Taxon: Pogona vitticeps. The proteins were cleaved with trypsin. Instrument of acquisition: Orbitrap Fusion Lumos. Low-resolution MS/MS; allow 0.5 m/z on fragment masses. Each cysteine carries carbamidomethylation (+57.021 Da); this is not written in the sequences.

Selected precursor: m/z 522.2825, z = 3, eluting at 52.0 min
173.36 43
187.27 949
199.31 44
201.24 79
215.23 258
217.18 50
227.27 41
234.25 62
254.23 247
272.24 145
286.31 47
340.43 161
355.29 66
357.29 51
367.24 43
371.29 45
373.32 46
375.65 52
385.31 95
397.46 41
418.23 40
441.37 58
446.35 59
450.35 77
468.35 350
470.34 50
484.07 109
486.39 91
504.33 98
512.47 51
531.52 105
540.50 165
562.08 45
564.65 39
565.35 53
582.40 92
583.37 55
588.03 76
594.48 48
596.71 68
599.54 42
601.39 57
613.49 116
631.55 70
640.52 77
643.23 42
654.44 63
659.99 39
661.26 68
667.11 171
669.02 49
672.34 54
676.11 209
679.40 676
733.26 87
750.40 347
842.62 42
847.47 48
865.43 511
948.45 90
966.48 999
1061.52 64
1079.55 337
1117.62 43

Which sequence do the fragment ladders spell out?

Precursor at m/z 522.2825 and 3+, hence neutral mass 1563.826 Da.

y ladder, starting at 19.018 for water plus a proton, read from the C-terminus:
y2 234.25: +215.23 = possibly K/Q + S, or N + T
y3 371.29: +137.04 = H
y4 468.35: +97.06 = P
y5 582.40: +114.05 = N
y6 679.40: +97.00 = P
y7 750.40: +71.00 = A
y8 865.43: +115.03 = D
y9 966.48: +101.05 = T
y10 1079.55: +113.07 = L/I
MH+ minus the last y ion: 485.28 = a gap (residues unknown)

The b-ion series, read from the N-terminus, with a start of 1.007 (one proton):
b2 215.23: +214.22 = possibly D + V, or L/I + T
b3 286.31: +71.08 = A
b4 373.32: +87.01 = S
b5 486.39: +113.07 = L/I
b6 599.54: +113.15 = L/I

That gives [214.22 Da]ASLLTDAPNPH[215.23 Da]; these steps do not settle the rest. Read L as L or I.

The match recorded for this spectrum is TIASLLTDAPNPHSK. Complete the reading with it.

214.22 Da is TI, whose residues add up to 214.132.
215.23 Da is SK, whose residues add up to 215.127.
Calculated mass 1563.826 Da; observed 1563.826 Da.

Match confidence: high
Ions assigned: 187.27 -> a2, 215.23 -> b2, 217.18 -> y2-17, 234.25 -> y2, 286.31 -> b3, 340.43 -> y6(2+), 355.29 -> b4-18, 371.29 -> y3, 373.32 -> b4, 375.65 -> y7(2+), 450.35 -> y4-18, 468.35 -> y4, 484.07 -> y9(2+), 486.39 -> b5, 531.52 -> y10-18(2+), 540.50 -> y10(2+) or b11-18(2+), 565.35 -> y5-17, 582.40 -> y5, 599.54 -> b6, 640.52 -> y12(2+), 676.11 -> y13(2+), 679.40 -> y6, 750.40 -> y7, 847.47 -> y8-18, 865.43 -> y8, 948.45 -> y9-18, 966.48 -> y9, 1079.55 -> y10